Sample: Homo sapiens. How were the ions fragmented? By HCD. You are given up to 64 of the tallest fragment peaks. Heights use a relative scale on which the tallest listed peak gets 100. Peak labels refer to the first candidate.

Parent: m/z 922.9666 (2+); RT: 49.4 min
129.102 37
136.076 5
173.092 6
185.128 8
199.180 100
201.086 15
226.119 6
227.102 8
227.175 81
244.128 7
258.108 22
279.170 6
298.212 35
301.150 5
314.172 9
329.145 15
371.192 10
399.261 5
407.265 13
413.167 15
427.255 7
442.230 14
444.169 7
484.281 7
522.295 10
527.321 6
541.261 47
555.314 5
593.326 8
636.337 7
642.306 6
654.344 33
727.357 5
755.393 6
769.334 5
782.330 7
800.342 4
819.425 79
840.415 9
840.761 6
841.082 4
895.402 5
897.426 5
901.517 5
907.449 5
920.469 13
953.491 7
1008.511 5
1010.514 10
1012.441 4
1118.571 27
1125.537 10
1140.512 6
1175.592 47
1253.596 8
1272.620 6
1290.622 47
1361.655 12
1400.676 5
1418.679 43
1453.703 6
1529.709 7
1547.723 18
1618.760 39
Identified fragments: 279.170: y2; 407.265: y3; 522.295: y4; 593.326: y5; 819.425: y7; 920.469: y8; 1118.571: y10; 1175.592: y11; 1290.622: y12; 1361.655: y13; 1418.679: y14; 1547.723: y15; 1618.760: y16; 227.175: b2; 298.212: b3; 427.255: b4; 484.281: b5; 555.314: b6; 727.357: b8; 1272.620: y12-H2O; 1400.676: y14-H2O; 1529.709: y15-H2O; 907.449: b10-H2O; 199.180: a2; 399.261: a4; 527.321: a6; 173.092: internal-AE-CO; 185.128: internal-IA; 201.086: internal-AE; 227.102: internal-PE; 244.128: internal-DK; 258.108: internal-AEG; 314.172: internal-IAE; 329.145: internal-AEGA; 371.192: internal-IAEG; 413.167: internal-PEAD; 541.261: internal-PEADK; 654.344: internal-PEADKI
Sequence: IIAEGAN[+0.9840]GPTTPEADKIF - 99%
Mods: deamidation on N7
Molecular formula: C82H129N19O29
Monoisotopic mass: 1843.9204 Da
Matched intensity: 81%
Cleavages seen: 13 of 17
Observed mass: 1843.919 Da